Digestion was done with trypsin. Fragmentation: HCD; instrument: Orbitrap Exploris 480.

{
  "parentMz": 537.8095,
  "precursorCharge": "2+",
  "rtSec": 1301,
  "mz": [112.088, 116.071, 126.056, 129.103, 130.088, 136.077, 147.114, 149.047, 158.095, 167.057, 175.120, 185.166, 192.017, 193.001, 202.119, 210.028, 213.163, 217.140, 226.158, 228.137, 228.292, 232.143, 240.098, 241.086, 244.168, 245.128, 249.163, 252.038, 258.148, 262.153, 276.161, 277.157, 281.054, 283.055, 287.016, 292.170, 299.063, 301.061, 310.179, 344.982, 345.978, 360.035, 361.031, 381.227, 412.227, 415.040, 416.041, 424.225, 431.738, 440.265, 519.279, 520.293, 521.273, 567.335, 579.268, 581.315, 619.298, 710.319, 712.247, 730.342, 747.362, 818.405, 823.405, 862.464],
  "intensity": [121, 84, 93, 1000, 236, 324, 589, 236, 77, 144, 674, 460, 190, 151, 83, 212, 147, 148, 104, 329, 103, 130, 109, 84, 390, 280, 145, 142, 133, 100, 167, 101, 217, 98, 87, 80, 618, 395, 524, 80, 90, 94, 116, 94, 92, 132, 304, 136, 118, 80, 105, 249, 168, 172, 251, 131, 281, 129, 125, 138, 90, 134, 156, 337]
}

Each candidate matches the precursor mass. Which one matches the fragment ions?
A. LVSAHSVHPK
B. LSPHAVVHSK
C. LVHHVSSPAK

Answer: A
Looking at matched b and y ions, we get 7 for A, 1 for B and 4 for C.

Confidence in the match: 99%
Fragment annotation: 129.103: y1-H2O, 147.114: y1, 185.166: a2, 244.168: y2, 862.464: y8, 130.088: y1-NH3, 567.335: y5, 213.163: b2, 431.738: y8^2, 226.158: y2-H2O, 381.227: y3